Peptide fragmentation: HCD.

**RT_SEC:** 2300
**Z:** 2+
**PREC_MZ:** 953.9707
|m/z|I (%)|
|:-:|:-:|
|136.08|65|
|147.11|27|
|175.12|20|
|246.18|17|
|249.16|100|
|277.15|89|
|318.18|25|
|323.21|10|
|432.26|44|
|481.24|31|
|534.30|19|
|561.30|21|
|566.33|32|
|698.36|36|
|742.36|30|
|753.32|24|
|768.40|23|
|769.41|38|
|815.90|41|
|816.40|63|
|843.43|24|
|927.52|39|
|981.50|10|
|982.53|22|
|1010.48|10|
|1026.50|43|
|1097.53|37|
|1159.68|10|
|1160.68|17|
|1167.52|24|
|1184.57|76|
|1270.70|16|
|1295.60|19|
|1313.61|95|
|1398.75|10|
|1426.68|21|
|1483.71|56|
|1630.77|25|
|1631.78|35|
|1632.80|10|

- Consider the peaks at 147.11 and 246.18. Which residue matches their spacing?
  The gap equals 99.07 and corresponds to valine (V), which has a residue mass of 99.07.

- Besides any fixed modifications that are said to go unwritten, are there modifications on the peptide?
  No reportable modification.

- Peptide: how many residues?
  16 residues long.

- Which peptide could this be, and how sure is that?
  YLFGLESAEQAHEWVK
Certainty: 99%

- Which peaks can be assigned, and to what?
  m/z 136.08: imm. Y
m/z 147.11: y1
m/z 246.18: y2
m/z 249.16: a2
m/z 277.15: b2
m/z 318.18: int(LFG)
m/z 432.26: y3
m/z 481.24: b4
m/z 561.30: y4
m/z 698.36: y5
m/z 742.36: y13 2+
m/z 769.41: y6
m/z 815.90: y14 2+
m/z 816.40: y14 2+ isotope
m/z 1010.48: b9
m/z 1026.50: y8
m/z 1097.53: y9
m/z 1184.57: y10
m/z 1295.60: y11-H2O
m/z 1313.61: y11
m/z 1426.68: y12
m/z 1483.71: y13
m/z 1630.77: y14
m/z 1631.78: y14 isotope

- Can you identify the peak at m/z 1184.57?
  The ion at m/z 1184.57 is y10, corresponding to the last 10 residues (SAEQAHEWVK), charge 1+.

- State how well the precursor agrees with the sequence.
  Calc. m/z 953.9703, error +0.4 ppm.

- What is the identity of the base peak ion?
  The m/z 249.16 peak is a2, meaning the first 2 residues (YL), charge 1+, minus CO.

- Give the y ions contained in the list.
  y1, y2, y3, y4, y5, y6, y8, y9, y10, y11, y12, y13 and y14.